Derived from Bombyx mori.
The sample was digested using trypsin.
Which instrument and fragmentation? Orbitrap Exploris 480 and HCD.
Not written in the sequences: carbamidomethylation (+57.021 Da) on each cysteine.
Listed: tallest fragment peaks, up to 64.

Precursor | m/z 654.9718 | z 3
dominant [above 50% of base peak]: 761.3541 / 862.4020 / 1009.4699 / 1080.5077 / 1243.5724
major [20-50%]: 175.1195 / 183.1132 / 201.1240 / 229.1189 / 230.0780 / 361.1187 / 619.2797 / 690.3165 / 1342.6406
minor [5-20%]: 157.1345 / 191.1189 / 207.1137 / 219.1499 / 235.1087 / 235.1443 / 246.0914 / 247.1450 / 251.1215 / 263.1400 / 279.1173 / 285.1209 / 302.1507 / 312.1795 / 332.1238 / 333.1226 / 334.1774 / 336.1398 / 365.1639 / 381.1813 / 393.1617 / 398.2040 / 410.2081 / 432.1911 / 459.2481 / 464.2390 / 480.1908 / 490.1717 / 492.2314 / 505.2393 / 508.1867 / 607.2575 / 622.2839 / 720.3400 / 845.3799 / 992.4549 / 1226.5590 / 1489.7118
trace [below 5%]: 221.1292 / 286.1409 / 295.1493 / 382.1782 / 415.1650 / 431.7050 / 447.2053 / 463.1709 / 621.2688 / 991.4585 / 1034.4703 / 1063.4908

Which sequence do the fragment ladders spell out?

Converting the precursor at m/z 654.9718 (3+) to neutral mass gives 1961.894 Da.

y series | from C-terminus | start H2O + H+ (19.018):
y1 175.1195: +156.1017 = R
y2 312.1795: +137.0600 = H
y3 459.2481: +147.0686 = F
y4 619.2797: +160.0316 = C(+57.02)
y5 690.3165: +71.0368 = A
y6 761.3541: +71.0376 = A
y7 862.4020: +101.0479 = T
y8 1009.4699: +147.0679 = F
y9 1080.5077: +71.0378 = A
y10 1243.5724: +163.0647 = Y
y11 1342.6406: +99.0682 = V
y12 1489.7118: +147.0712 = F
The whole peptide (MH+) lies 473.19 above the last y ion, matching an unread stretch

Stepping through the b ions from the N-terminus, beginning from a proton (1.007):
b2 229.1189: +228.1116 = a mass that would fit D + L/I, or E + V, or M + P
b3 286.1409: +57.0220 = G
b(n) 621.2688: +335.1279 = an unread stretch
b(n) 720.3400: +99.0712 = V

Given the precursor mass, the b ion at 286.1409 and the y ion at 1489.7118 break bonds that are 188.06 apart: a mass that would fit G + M

Putting the steps together: [228.1116 Da]G[188.06 Da]FVYAFTAACFHR. This is not a full sequence.

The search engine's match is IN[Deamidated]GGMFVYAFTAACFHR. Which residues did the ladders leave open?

228.1116 = IN[Deamidated] (calculated 228.111)
188.06 = GM (calculated 188.062)
Total: 1961.892 Da calculated, 1961.894 Da from the precursor.

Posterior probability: 98%
Fragment matches: y10 1243.5724; y9 1080.5077; y8 1009.4699; y7 862.4020; y6 761.3541; y5 690.3165; a2 201.1240; b2 229.1189; internal N[Deamidated]GG 230.0780; y1 175.1195; internal N[Deamidated]GGM 361.1187; y11 1342.6406; y4 619.2797; internal GGM 246.0914; internal FV-CO 219.1499; internal GGMF 393.1617; internal FV 247.1450; internal YA 235.1087; y2 312.1795; y3 459.2481; internal MF 279.1173; internal YA-CO 207.1137; y10^2 622.2839; y12 1489.7118; internal MF-CO 251.1215; internal VY-CO 235.1443; internal VY 263.1400; internal VYA 334.1774; internal GMF 336.1398; internal FVY 410.2081; y6^2 381.1813; y8^2 505.2393; b7 720.3400; y7-NH3 845.3799; y2-NH3 295.1493; b3 286.1409; b6 621.2688; y7^2 431.7050; internal YAF 382.1782; y9-NH3 1063.4908; y8-H2O 991.4585